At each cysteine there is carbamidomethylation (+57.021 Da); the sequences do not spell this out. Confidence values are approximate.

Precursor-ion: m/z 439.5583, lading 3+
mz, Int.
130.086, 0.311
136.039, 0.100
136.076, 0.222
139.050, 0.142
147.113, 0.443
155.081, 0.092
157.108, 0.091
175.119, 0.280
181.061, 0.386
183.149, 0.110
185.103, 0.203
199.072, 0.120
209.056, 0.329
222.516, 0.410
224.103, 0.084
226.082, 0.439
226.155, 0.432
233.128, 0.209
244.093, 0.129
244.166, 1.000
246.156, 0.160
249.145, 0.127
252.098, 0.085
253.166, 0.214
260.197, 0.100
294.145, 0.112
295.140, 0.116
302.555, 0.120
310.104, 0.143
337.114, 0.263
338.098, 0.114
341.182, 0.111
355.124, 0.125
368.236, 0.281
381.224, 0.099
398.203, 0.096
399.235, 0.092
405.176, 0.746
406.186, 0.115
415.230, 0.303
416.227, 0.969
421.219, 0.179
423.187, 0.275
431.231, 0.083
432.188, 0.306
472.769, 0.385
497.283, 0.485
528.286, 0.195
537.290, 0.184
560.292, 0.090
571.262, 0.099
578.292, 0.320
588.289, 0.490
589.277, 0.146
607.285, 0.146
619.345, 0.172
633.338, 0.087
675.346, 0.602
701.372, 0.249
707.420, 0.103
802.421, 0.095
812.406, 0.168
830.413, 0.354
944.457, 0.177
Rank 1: ENEIRPYGNPK - 99%
Molecular formula: C57H89N17O19 | Protein match: glutamate synthase (ferredoxin) (KK1_032080, A0A151RUY7) | Protein positions: 361-371 | Order not fixed by the main ion series: E1-N2, G8-N9
Explained peaks:
y2: 244.17
y7++: 416.23
y6: 675.35
y1: 147.11
b2-H2O: 226.08
y2-H2O: 226.16
y8++: 472.77
y5: 578.29
y1-NH3: 130.09
PYGN internal: 432.19
y4: 415.23
imm(Y): 136.08
y9-H2O++: 528.29
y9++: 537.29
b2: 244.09
b3-H2O: 355.12
y3-NH3: 341.18
EIR-H2O internal: 381.22
y4-NH3: 398.20
EIR internal: 399.24

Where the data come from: Sample from Cajanus cajan. Leaf proteomes of pod borer susceptible Cajanus cajan and resistant wild relative Cajanus platycarpus are compared after Helicoverpa armigera herbivory. The design likely includes control and herbivore-fed leaves at time points such as 96 h. The sample: material: leaf. Proteins were subjected to digestion with trypsin. The spectra were recorded on Q Exactive HF.